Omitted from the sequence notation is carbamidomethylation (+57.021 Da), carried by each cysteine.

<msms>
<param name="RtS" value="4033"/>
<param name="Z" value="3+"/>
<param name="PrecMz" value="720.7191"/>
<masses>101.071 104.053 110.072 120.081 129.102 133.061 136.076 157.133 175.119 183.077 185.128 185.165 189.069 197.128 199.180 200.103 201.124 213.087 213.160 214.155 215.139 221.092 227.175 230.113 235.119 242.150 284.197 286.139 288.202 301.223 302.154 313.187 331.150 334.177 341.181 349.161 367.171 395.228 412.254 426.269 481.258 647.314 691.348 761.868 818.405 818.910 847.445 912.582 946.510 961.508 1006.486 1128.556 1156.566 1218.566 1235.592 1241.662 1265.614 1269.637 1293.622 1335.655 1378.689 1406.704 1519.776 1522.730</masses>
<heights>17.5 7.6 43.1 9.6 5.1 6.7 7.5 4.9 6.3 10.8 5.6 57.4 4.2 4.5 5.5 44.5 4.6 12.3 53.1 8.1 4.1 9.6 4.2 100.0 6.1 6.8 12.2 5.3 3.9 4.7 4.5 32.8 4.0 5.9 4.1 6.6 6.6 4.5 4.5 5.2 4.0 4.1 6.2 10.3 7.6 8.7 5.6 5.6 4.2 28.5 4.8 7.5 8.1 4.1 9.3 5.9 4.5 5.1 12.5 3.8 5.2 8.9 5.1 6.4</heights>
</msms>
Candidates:
1) VLAQLLGMVCEVRPQVHPN (confidence 0.99)
Elemental formula: C94H158N28O26S2
Error: +0.5 ppm
Intensity explained: 72%
Protein: V-type proton ATPase subunit G 2 (Atp6v1g2, Q9WTT4)
Position in protein: 95-113
Protein's organism: Mus musculus
Precursor neutral mass: 2159.135 Da
Residues whose order the peaks leave open: V1-L2, G7-V9, C10-E11, P14-V16
Annotated peaks:
ion	m/z
imm. Q	101.071
imm. M	104.053
imm. H	110.072
y1	133.061
int LA-CO	157.133
int LA	185.128
a2	185.165
int GM	189.069
int LL-CO	199.180
int AQ	200.103
y2-NH3	213.087
b2	213.160
int QL-CO	214.155
int LL	227.175
y2	230.113
int HP	235.119
int QL	242.150
b3	284.197
int LGM	302.154
int LAQ	313.187
y3-H2O	349.161
y3	367.171
b4-NH3	395.228
b4	412.254
int LAQL	426.269
y6	691.348
y13^2+	761.868
y14^2+	818.405
y14^2+ 13C	818.910
y7	847.445
y8	946.510
y10-NH3	1218.566
y10	1235.592
y13	1522.730

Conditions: The origin of the sample is Mus musculus. The sample: strain: C57BL/6J; material: hippocampus; time: 7 days after status epilepticus induction. Enzymatic digestion was performed using trypsin. Source instrument: Q Exactive.